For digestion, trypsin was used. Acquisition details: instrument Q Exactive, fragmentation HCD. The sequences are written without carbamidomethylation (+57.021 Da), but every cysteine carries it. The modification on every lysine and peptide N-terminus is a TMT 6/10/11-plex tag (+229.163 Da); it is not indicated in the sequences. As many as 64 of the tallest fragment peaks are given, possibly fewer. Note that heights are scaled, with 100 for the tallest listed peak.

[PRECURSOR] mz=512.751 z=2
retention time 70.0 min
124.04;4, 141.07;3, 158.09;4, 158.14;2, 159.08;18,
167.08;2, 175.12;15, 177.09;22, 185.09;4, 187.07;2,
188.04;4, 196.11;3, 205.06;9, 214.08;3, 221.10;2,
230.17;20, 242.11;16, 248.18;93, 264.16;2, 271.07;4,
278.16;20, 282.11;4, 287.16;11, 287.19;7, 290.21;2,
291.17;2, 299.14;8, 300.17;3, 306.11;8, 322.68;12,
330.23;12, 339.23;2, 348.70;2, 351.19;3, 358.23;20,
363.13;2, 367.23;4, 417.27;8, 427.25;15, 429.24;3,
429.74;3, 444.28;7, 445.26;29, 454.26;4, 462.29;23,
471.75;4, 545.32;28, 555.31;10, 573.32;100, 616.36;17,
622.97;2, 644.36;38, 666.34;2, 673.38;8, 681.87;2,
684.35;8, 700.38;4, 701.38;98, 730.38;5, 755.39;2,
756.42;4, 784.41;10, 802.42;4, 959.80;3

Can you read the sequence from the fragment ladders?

At charge 2+, a precursor m/z of 512.751 gives a neutral mass of 1023.487 Da.

Series: b; read from: N-terminus; start: a proton (1.007):
b1 287.19: +286.18 = G with the terminal +229.16
b2 358.23: +71.04 = A
b3 445.26: +87.03 = S
b4 573.32: +128.06 = Q
b5 644.36: +71.04 = A
b6 701.38: +57.02 = G
Beyond the last b ion, up to the whole peptide (MH+, less water): 305.10 = unidentified residues

So far the sequence reads GASQAG[305.10 Da], with masses in place of the unread parts.

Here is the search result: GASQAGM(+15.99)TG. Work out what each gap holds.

- M(+15.99)TG: calculated 305.105, observed 305.10
The whole peptide comes to 1023.486 Da, against 1023.487 measured.

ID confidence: 0.99
Peak annotations: 159.08 (y(2)-H2O), 177.09 (y(2)), 205.06 (int. GM(+15.99)), 230.17 (intact tag), 287.19 (b(1)), 306.11 (y(3)-H2O), 330.23 (a(2)), 358.23 (b(2)), 363.13 (y(4)-H2O), 417.27 (a(3)), 427.25 (b(3)-H2O), 445.26 (b(3)), 545.32 (a(4)), 555.31 (b(4)-H2O), 573.32 (b(4)), 616.36 (a(5)), 644.36 (b(5)), 673.38 (a(6)), 684.35 (b(6)-NH3), 701.38 (b(6)), 784.41 (b(7)-CH4SO)